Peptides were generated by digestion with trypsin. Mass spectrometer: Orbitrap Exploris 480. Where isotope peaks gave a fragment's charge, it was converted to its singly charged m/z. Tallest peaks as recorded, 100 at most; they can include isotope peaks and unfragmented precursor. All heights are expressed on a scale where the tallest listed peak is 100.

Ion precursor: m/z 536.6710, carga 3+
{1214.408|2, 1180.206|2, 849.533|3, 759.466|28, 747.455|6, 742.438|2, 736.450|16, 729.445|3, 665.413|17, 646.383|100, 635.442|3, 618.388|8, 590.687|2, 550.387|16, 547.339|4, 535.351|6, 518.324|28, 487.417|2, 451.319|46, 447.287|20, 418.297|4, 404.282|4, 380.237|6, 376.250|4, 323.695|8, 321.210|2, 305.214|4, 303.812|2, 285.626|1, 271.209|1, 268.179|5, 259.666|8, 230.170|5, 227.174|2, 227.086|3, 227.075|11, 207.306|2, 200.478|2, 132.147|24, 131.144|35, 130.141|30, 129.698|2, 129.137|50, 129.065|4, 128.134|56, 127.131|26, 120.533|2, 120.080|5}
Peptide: [TMTpro]-AAAQILADVK[TMTpro]
Match probability: 99%
Mods: a TMTpro tag on the N-terminus and a TMTpro tag on K10
Share of listed intensity explained: 83%
Bond coverage: 9 of 9
Precursor neutral mass: 1606.991 Da
Labelled peaks: y1 (451.319), y2 (550.387), y3 (665.413), y4 (736.450), y5 (849.533), b1 (376.250), b2 (447.287), b3 (518.324), b4 (646.383), b5 (759.466), b5-NH3 (742.438), a4 (618.388), internal-IL (227.174), tag ion (305.214), reporter (127.131), reporter (128.134), reporter (129.137), reporter (130.141), reporter (131.144), reporter (132.147)